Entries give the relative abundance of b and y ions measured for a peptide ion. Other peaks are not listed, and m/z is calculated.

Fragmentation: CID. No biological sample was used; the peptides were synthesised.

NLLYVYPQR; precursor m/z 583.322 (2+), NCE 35
228.134  15% b2
282.150  3% y4 2+
341.218  52% b3
400.230  28% y3
469.758  8% y7 2+
504.282  33% b4
526.300  1% y8 2+
563.294  66% y4
603.350  31% b5
662.362  58% y5
766.413  17% b6
825.425  100% y6
938.509  44% y7
991.525  2% b8

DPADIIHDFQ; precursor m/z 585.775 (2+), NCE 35
213.087  13% b2
284.124  25% b3
294.145  9% y2
330.161  2% y5 2+
381.693  6% b7 2+
386.703  3% y6 2+
399.151  37% b4
409.172  8% y3
439.206  11% b8 2+
444.217  5% y7 2+
479.735  20% y8 2+
512.235  65% b5
528.261  64% y9 2+
546.231  50% y4
625.319  35% b6
659.315  69% y5
762.378  31% b7
772.399  55% y6
877.405  15% b8
887.426  56% y7
958.463  25% y8
1024.473  100% b9
1055.516  4% y9

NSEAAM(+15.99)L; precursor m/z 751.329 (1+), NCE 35
279.137  19% y2
331.125  4% b3
350.174  29% y3
402.162  8% b4
421.212  31% y4
473.199  44% b5
550.254  22% y5
620.234  100% b6
637.286  13% y6

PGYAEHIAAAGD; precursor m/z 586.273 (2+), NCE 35
191.066  10% y2
262.103  14% y3
318.145  5% b3
327.664  3% y7 2+
328.145  3% b6 2+
333.140  11% y4
384.687  9% b7 2+
389.182  6% b4
392.185  2% y8 2+
404.178  17% y5
420.206  22% b8 2+
427.704  2% y9 2+
455.725  100% b9 2+
491.243  90% b10 2+
509.235  3% y10 2+
517.262  10% y6
518.225  17% b5
519.754  37% b11 2+
537.746  6% y11 2+
654.321  14% y7
655.283  25% b6
768.367  44% b7
783.363  9% y8
839.405  47% b8
854.400  10% y9
910.442  50% b9
981.479  20% b10
1017.464  7% y10
1038.500  4% b11
1074.485  6% y11